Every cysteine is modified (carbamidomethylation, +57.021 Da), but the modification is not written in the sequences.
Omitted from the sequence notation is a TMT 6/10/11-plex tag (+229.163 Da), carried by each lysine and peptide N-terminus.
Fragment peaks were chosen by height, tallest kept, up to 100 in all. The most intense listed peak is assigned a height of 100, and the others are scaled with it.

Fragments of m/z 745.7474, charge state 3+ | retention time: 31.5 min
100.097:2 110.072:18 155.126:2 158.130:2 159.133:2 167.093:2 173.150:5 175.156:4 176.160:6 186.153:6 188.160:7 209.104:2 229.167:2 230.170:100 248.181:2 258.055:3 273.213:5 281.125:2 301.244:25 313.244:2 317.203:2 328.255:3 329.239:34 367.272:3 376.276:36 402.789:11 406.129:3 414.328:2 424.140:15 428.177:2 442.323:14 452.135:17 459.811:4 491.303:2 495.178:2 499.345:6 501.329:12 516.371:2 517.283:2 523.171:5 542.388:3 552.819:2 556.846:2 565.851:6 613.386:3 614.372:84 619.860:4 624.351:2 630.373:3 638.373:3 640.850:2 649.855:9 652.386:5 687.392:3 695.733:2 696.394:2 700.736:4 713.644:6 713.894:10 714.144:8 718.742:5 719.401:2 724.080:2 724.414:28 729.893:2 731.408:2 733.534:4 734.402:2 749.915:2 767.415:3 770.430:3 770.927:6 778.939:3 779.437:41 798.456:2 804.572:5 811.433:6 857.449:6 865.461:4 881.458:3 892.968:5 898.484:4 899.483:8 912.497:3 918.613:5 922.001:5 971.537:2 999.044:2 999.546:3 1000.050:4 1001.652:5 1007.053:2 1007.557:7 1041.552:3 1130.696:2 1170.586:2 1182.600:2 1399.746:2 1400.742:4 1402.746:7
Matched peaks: 376.276 = y1 +K, 733.534 = y2 +K, 367.272 = y2^2+, 804.572 = y3 +A, 402.789 = y3^2+, 918.613 = y4 +N, 459.811 = y4^2+, 811.433 = y10^2+, 329.239 = b1 +V, 442.323 = b2 +L, 499.345 = b3 +G, 614.372 = b4 +N[Deamidated], 798.456 = b6 +PS, 912.497 = b7 +N, 1041.552 = b8 +E, 1170.586 = b9 +E, 1001.652 = y5-CH4SO, 1130.696 = y6-CH4SO, 779.437 = y10-CH4SO^2+, 301.244 = a1, 414.328 = a2, 724.414 = prec-CH4SO^3+, 406.129 = int EEM[Oxidation], 428.177 = int PSNE, 230.170 = whole tag
Shortlist:
1. VLGN[Deamidated]PSNEEM[Oxidation]NAKK | 0.99
Mods: deamidation on N4 and oxidation on M10
Formula: C87[13C]12H166N21[15N]3O31S
Theoretical neutral mass: 2234.2185 Da
Mass error: +0.8 ppm
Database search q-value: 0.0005
Source protein: Myosin light chain 1/3, skeletal muscle isoform (Myl1, P05977)
Neutral mass: 2234.220 Da
Order not fixed by the main ion series: P5-S6

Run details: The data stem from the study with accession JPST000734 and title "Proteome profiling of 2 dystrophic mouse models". Taxon: Mus musculus. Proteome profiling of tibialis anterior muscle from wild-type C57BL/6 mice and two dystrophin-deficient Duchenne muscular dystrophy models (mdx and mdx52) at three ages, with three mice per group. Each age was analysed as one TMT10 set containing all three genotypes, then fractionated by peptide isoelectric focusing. Recorded for this sample: strain: C57BL/6 background; material: tibialis anterior muscle; health: mixed: healthy and Duchenne muscular dystrophy models; time: 16 weeks of age; multiplexed genotypes: wild type, mdx, mdx52 (3 mice each); fraction: IEF fraction 63. The proteins were cleaved with trypsin. Mass spectrometer: Q Exactive. Fragmentation method: HCD.